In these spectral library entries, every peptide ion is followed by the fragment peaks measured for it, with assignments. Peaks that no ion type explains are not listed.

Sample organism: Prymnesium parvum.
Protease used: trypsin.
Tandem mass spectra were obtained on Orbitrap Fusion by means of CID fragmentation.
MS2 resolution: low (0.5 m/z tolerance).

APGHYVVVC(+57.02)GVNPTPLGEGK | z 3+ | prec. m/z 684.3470
1253.64 (10) (b12+)
1140.63 (5) (b11+ iso1)
1139.56 (19) (b11+)
1068.62 (5) (y11+)
1040.65 (6) (b10+)
983.53 (7) (b9+)
924.49 (11) (b18++)
912.53 (60) (y9+)
895.52 (4) (y9-NH3+)
831.52 (4) (b16++)
823.48 (16) (b8+)
799.44 (18) (y8+ iso1)
798.45 (100) (y8+)
780.39 (5) (y8-H2O+)
763.49 (5) (y15++)
726.32 (8) (b14++)
724.34 (10) (b7+)
701.45 (7) (y7+)
675.88 (19) (b13++)
664.34 (4) (y13++)
627.37 (79) (b12++)
625.39 (4) (b6+)
614.76 (10) (y12++)
601.24 (5) (y6+ iso1)
600.38 (31) (y6+)
570.28 (51) (b11++)
534.83 (9) (y11++)
520.78 (21) (b10++)
492.26 (6) (b9++)
456.69 (21) (y9++)
399.68 (14) (y8++)
390.25 (9) (y4+)
Probability: 99%

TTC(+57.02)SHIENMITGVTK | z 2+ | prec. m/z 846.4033
1545.60 (7) (b14+)
1444.69 (41) (b13+)
1416.76 (7) (a13+)
1345.54 (7) (b12+)
1329.71 (27) (y12+)
1288.70 (6) (b11+)
1242.69 (26) (y11+)
1187.59 (34) (b10+)
1105.63 (73) (y10+)
1074.56 (16) (b9+)
992.54 (100) (y9+)
943.42 (11) (b8+)
863.53 (28) (y8+)
837.29 (63) (prec-H2O++)
811.51 (7) (b7-H2O+)
749.45 (12) (y7+)
745.35 (40) (y13++)
731.46 (26) (y7-H2O+)
700.28 (55) (b6+)
682.27 (7) (b6-H2O+)
672.34 (8) (a6+)
665.35 (11) (y12++)
621.90 (19) (y11++)
618.31 (15) (y6+)
587.21 (25) (b5+)
569.18 (15) (b5-H2O+)
559.19 (11) (a5+)
505.34 (35) (y5+)
404.20 (10) (y4+)
345.16 (5) (b3-H2O+)
248.16 (10) (y2+)
Probability: 99%

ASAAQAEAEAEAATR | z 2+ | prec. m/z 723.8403
1171.49 (33) (b13+)
1100.45 (27) (b12+)
1030.44 (18) (b11+ iso1)
1029.33 (40) (b11+)
1019.42 (40) (y10+ iso1)
1018.48 (94) (y10+)
948.35 (27) (y9+ iso1)
947.48 (86) (y9+)
900.42 (15) (b10+)
829.28 (24) (b9+)
819.46 (30) (y8+ iso1)
818.41 (82) (y8+)
748.53 (18) (y7+ iso1)
747.44 (64) (y7+)
714.81 (100) (prec-H2O++)
700.32 (41) (b8+)
682.33 (13) (b8-H2O+)
644.83 (24) (y13++)
630.21 (14) (b7+ iso1)
629.28 (47) (b7+)
618.44 (82) (y6+)
612.23 (14) (b7-NH3+)
547.30 (52) (y5+)
500.26 (21) (b6+)
483.21 (20) (b6-NH3+)
429.21 (35) (b5+)
418.26 (92) (y4+)
347.18 (38) (y3+)
301.25 (24) (b4+)
276.11 (15) (y2+)
Probability: 99%